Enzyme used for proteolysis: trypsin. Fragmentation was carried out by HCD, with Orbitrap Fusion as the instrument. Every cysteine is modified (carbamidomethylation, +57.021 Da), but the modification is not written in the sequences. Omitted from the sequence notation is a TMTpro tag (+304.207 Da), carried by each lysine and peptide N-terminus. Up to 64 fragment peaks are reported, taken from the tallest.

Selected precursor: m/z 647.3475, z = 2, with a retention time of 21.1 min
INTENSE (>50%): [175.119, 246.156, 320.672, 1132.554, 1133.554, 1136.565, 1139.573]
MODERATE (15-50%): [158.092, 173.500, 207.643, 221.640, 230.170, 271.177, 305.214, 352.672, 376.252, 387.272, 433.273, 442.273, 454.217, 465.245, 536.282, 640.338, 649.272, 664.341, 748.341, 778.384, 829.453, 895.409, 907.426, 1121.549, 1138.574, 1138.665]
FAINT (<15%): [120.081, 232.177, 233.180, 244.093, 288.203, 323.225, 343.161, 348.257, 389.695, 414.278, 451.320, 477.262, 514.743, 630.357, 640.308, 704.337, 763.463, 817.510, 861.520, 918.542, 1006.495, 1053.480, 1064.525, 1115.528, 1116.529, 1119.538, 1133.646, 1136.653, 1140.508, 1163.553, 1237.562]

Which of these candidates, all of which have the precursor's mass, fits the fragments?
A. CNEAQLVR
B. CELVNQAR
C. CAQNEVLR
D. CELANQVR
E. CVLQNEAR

C
Matched fragment ions of the b and y series: 5 for A, 4 for B, 11 for C, 3 for D and 4 for E.

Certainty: almost certain, 99%
Ion assignments: 175.12 [y1+ +R] | 288.20 [y2+ +L] | 387.27 [y3+ +V] | 630.36 [y5+ +NE] | 829.45 [y7+ +AQ] | 465.25 [b1+ +C] | 536.28 [b2+ +A] | 664.34 [b3+ +Q] | 778.38 [b4+ +N] | 907.43 [b5+ +E] | 1006.50 [b6+ +V] | 158.09 [y1-NH3+] | 271.18 [y2-NH3+] | 343.16 [internal NEV] | 305.21 [cleaved tag]